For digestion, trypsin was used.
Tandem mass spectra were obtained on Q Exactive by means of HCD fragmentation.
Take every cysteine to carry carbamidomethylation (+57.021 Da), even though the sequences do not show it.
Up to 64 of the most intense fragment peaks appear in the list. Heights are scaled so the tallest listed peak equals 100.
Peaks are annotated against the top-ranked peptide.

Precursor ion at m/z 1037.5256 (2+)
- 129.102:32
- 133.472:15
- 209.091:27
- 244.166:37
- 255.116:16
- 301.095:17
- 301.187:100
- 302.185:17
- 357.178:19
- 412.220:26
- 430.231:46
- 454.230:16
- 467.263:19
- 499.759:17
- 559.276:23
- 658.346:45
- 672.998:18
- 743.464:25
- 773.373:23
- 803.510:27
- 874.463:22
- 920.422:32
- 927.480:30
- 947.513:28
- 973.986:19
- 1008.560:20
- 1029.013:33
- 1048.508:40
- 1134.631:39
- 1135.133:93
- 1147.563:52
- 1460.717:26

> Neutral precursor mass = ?
2073.037 Da, found by subtracting 1.00728 from the m/z and multiplying the difference by 2.

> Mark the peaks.
244.166,y2 +PK
301.187,y3 +G
430.231,y4 +E
559.276,y5 +E
658.346,y6 +V
773.373,y7 +D
920.422,y8 +F
1048.508,y9 +Q
1147.563,y10 +V
1460.717,y13 +GQK
927.480,b8
129.102,y1-H2O
412.220,y4-H2O
467.263,b4-H2O
1008.560,b9-H2O
1029.013,parent-NH3^2
357.178,internal-NLE

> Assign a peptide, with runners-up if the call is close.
{"KNLEEGQKVQFDVEEGPK": "99%"}

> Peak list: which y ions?
y2, y3, y4, y5, y6, y7, y8, y9, y10 and y13.